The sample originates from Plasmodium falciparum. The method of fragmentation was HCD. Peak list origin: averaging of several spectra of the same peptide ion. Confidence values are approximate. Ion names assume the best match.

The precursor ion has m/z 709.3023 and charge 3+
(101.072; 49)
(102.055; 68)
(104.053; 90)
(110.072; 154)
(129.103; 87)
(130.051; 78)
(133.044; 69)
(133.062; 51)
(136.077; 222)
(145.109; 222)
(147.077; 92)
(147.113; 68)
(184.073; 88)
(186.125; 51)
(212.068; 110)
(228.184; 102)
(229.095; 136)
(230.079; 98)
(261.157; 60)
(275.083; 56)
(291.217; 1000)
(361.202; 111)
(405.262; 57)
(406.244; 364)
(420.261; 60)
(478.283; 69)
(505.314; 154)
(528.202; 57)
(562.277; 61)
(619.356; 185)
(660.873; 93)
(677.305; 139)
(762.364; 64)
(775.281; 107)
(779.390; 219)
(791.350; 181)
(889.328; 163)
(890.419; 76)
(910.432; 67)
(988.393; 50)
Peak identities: y1 at 291.217 | y2 at 406.244 | cleaved tag at 145.109 | y5 at 779.390 | y4 at 619.356 | b6-H3PO4 at 791.350 | b6 at 889.328 | y3 at 505.314 | b5-H3PO4 at 677.305 | int(NN) at 229.095 | b2-H3PO4 at 361.202 | b5 at 775.281 | int(ND) at 230.079 | immonium M at 104.053 | b7-H3PO4 at 890.419 | immonium C(cam) at 133.044 | y6 at 910.432 | y5-NH3 at 762.364 | b4-H3PO4 at 562.277 | b3-H2O at 528.202 | int(C[Carbamidomethyl]N) at 275.083 | b7 at 988.393
Proposed sequence: [iTRAQ4plex]-S[Phospho]FSNDNVNNMC[Carbamidomethyl]NVDK[iTRAQ4plex]
Probability correct: 70%
Could also be: [iTRAQ4plex]-SFS[Phospho]NDNVNNMC[Carbamidomethyl]NVDK[iTRAQ4plex] (confidence 30%)
The doubt is over which residue is modified.